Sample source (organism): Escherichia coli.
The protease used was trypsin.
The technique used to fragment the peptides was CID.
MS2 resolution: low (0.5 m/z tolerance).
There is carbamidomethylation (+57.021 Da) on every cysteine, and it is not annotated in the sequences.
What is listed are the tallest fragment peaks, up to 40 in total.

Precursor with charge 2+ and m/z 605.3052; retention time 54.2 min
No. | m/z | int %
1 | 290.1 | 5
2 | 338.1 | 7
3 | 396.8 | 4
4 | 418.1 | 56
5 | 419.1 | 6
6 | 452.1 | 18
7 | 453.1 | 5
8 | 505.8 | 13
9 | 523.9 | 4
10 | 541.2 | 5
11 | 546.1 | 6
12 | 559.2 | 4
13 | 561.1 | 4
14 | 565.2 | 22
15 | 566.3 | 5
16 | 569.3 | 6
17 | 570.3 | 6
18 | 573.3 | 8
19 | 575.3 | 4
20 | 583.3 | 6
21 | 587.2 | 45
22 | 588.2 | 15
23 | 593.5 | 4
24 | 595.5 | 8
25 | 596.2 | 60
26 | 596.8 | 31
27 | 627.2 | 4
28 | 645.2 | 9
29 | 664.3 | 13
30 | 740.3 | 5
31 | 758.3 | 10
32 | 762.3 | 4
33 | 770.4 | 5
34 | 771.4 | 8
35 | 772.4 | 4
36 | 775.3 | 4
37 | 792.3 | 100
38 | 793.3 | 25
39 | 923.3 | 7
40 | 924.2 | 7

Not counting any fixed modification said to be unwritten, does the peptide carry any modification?
Yes. Mods: dioxidation on W4.

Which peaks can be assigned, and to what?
[(338.1, "y(2)"), (452.1, "y(3)"), (565.2, "y(4)"), (664.3, "y(5)"), (792.3, "y(6)"), (396.8, "y(6)++"), (505.8, "y(7)++"), (541.2, "y(8)++"), (418.1, "b(4)"), (546.1, "b(5)"), (645.2, "b(6)"), (758.3, "b(7)"), (775.3, "y(6)-NH3"), (627.2, "b(6)-H2O"), (740.3, "b(7)-H2O"), (596.2, "p-H2O++"), (419.1, "b(4) iso1"), (453.1, "y(3) iso1"), (566.3, "y(4) iso1"), (793.3, "y(6) iso1")]

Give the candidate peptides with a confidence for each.
AGAW(+31.99)QVINYR (90%)

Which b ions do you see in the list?
b4, b5, b6 and b7.

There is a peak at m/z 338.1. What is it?
The peak at m/z 338.1 comes from y(2), that is, the last 2 residues (YR), charge 1+.

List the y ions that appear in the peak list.
y2, y3, y4, y5, y6, y7 and y8.

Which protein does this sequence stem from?
Quinone oxidoreductase 1 (qorA, P28304), residues 184 to 193.